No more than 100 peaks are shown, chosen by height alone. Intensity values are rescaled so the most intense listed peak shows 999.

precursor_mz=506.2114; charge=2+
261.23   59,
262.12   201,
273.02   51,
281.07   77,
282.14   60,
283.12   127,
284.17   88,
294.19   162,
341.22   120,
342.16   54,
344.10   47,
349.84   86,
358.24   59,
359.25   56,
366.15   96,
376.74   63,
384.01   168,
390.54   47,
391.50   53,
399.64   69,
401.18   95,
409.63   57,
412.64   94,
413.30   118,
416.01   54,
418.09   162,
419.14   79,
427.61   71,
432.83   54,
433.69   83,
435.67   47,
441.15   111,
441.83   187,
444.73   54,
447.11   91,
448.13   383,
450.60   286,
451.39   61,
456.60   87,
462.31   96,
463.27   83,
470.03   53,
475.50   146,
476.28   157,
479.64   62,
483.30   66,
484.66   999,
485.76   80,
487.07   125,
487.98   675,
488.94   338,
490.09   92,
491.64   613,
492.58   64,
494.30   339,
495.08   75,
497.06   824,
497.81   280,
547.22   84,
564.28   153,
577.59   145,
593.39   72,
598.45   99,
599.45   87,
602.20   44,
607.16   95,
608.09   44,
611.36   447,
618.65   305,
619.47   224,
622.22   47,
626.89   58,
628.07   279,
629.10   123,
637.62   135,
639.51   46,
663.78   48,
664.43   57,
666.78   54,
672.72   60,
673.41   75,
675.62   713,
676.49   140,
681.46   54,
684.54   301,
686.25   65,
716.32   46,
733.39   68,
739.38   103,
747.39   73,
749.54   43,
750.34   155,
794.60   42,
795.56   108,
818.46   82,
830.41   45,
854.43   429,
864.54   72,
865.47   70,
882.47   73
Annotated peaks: 262.12 y_2, 401.18 b_3, 448.13 y_3, 497.06 prec-18^2, 547.22 b_4-17, 564.28 b_4, 593.39 y_4-18, 611.36 y_4, 733.39 b_5-17, 739.38 y_5, 750.34 b_5, 854.43 y_6
Peptide matches:
- [Carbamyl]-NDQYWDK (moderate)
Measured neutral mass: 1010.408 Da

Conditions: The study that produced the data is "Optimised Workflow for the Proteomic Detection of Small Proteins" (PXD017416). This sample is of Bacillus subtilis subsp. subtilis str. 168 origin. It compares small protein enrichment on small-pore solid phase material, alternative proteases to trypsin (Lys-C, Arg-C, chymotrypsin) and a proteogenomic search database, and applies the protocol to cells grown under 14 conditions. The protease used was trypsin. Peptides were fragmented with CID. Fragment masses are of low resolution, good to about 0.5 m/z.